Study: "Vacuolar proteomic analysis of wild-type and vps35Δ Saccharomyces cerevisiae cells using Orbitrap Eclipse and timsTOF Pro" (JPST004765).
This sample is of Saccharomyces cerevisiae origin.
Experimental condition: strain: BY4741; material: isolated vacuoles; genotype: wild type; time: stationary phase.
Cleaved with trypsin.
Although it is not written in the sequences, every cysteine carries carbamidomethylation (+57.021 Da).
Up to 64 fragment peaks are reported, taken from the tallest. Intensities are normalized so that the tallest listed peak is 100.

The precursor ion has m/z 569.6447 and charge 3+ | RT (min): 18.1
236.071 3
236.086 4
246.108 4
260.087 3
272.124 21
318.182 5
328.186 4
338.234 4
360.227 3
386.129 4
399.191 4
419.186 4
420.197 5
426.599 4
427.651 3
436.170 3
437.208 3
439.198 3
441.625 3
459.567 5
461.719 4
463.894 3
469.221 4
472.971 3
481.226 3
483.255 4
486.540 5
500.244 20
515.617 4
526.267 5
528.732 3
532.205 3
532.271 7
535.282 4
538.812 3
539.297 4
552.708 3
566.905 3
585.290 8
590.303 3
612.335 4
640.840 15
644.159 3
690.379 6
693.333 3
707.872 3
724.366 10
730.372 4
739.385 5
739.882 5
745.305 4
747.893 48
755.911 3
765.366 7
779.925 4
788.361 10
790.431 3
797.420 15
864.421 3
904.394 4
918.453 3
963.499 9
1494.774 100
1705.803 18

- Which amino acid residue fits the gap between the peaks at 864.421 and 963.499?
  The distance between the peaks is 99.078, which fits the residue mass of valine (V), 99.068.

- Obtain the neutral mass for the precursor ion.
  1705.912 Da. Working: subtract the proton mass 1.00728 from the m/z, then multiply by 3.

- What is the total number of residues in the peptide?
  Peptide length = 15 residues.

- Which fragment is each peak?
  399.191 -> y3 +HDK, 500.244 -> y4 +T, 765.366 -> y6 +HQ, 864.421 -> y7 +V, 963.499 -> y8 +V, 612.335 -> y10++ +FL, 640.840 -> y11++ +G, 690.379 -> y12++ +V, 1494.774 -> y13 +D, 747.893 -> y13++, 797.420 -> y14++ +V, 328.186 -> b3 +LVD, 739.385 -> y13-NH3++, 272.124 -> internal DVG, 318.182 -> internal GFL, 360.227 -> internal FLV, 739.882 -> y13-NH3++ iso1

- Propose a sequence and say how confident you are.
  LVDVGFLVVHQTHDK
Estimated confidence: 99%

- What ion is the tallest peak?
  m/z 1494.774, ion y13, the last 13 residues (DVGFLVVHQTHDK), charge 1+.

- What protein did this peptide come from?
  Phosphatidylinositol-3-phosphatase SAC1 (SAC1, P32368), residues 585 to 599.

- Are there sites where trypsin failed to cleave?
  None.